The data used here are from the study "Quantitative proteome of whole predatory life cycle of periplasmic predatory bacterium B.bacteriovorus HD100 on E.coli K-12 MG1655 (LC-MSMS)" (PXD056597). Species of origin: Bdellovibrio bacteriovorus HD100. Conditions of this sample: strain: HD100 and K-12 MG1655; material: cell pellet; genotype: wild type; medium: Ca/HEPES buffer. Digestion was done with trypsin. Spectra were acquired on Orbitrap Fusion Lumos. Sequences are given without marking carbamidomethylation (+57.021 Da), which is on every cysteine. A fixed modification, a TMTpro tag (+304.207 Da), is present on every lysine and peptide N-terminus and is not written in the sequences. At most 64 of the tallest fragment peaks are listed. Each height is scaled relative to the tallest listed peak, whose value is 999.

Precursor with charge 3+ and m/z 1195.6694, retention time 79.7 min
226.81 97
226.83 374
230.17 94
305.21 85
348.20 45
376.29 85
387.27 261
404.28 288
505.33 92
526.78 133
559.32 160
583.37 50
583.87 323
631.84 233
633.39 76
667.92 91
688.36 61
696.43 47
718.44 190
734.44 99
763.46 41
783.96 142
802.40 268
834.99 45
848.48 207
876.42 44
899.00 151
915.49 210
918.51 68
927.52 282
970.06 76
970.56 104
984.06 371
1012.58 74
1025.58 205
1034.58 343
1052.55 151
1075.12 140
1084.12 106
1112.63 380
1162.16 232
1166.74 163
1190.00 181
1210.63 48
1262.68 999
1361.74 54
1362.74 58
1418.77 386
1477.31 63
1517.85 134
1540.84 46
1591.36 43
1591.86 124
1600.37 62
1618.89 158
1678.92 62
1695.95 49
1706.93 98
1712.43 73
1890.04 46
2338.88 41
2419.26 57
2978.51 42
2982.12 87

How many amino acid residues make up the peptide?
29 residues long.

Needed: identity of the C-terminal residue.
R = arginine.

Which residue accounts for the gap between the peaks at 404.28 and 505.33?
Peak-to-peak difference 101.05; matches threonine (T), residue mass 101.05.

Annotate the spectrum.
cleaved tag at 305.21; internal PLH at 348.20; a1 at 376.29; y3 at 387.27; b1 at 404.28; b2 at 505.33; y9²⁺ at 526.78; y5 at 559.32; b6²⁺ at 583.87; y11²⁺ at 631.84; b4 at 633.39; b8²⁺ at 667.92; y6 at 688.36; b9²⁺ at 718.44; b5 at 734.44; b10²⁺ at 783.96; y7 at 802.40; b11²⁺ at 848.48; b12²⁺ at 899.00; y8 at 915.49; b13-H2O²⁺ at 918.51; b13²⁺ at 927.52; b14²⁺ at 984.06; b15-H2O²⁺ at 1025.58; b15²⁺ at 1034.58; y9 at 1052.55; b16-H2O²⁺ at 1075.12; b16²⁺ at 1084.12; b17²⁺ at 1112.63; b18²⁺ at 1162.16; b6 at 1166.74; p-NH3³⁺ at 1190.00; y11 at 1262.68; y12 at 1361.74; y12+i at 1362.74; y13 at 1418.77; y14 at 1517.85; y27²⁺ at 1540.84; y28²⁺ at 1591.36; y28²⁺+i at 1591.86; y15 at 1618.89; b11-NH3 at 1678.92; b11 at 1695.95; y18 at 1890.04; y23 at 2419.26

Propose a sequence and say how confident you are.
1) VTGATKPATMETGLTVGVPLHINEGDVLR (0.99)